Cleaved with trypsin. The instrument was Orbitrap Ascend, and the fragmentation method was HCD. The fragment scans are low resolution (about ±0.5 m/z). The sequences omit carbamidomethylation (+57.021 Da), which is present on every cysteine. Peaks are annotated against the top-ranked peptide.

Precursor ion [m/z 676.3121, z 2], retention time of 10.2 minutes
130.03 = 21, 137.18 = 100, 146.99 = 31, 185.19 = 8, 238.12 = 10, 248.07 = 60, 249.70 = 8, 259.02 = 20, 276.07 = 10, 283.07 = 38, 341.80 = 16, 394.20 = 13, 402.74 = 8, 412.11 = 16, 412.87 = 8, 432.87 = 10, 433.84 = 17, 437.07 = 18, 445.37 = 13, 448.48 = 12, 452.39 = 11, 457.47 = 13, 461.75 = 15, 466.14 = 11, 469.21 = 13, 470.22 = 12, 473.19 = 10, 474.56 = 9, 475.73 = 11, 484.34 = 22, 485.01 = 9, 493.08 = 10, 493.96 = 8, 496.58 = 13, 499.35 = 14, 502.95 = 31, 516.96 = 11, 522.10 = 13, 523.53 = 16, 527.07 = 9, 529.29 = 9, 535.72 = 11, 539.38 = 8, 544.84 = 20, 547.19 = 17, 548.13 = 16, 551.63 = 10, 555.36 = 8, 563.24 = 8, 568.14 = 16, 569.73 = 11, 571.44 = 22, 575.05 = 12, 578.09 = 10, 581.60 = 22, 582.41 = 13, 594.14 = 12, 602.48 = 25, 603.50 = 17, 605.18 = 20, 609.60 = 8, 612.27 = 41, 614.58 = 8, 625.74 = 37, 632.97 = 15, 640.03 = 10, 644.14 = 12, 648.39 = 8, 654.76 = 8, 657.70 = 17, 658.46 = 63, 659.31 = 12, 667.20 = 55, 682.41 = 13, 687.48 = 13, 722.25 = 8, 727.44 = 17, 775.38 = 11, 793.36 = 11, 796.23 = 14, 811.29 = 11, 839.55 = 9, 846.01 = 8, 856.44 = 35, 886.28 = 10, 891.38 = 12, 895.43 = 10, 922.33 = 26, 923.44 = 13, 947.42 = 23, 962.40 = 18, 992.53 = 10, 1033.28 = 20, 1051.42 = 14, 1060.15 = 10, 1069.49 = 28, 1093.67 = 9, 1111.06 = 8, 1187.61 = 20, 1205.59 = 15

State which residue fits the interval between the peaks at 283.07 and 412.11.
The distance between the peaks is 129.04, which fits the residue mass of glutamate (E), 129.04.

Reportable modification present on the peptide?
Yes, record a heavy SILAC label on K4 and a heavy SILAC label on K10.

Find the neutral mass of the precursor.
The value is 1350.610 Da, the product of (m/z − 1.00728) and 2.

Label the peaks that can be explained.
y1-NH3 at 130.03, y1 at 146.99, b2 at 259.02, y2 at 283.07, y3-H2O at 394.20, y3 at 412.11, y5 at 612.27, precursor-H2O++ at 667.20, b6-H2O at 722.25, y6 at 727.44, b7-H2O at 793.36, b7 at 811.29, y7 at 856.44, b8-H2O at 922.33, b8-H2O iso1 at 923.44, y8 at 992.53, b9-H2O at 1051.42, b9 at 1069.49, y9 at 1093.67, b10 at 1205.59

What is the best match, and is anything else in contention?
EETK(+8.01)EDAEEK(+8.01)Q (very strong, 99%)

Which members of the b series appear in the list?
b2, b7, b9 and b10.

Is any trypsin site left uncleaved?
None present.

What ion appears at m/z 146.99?
What appears at m/z 146.99 is y1, namely the last residue (Q), charge 1+.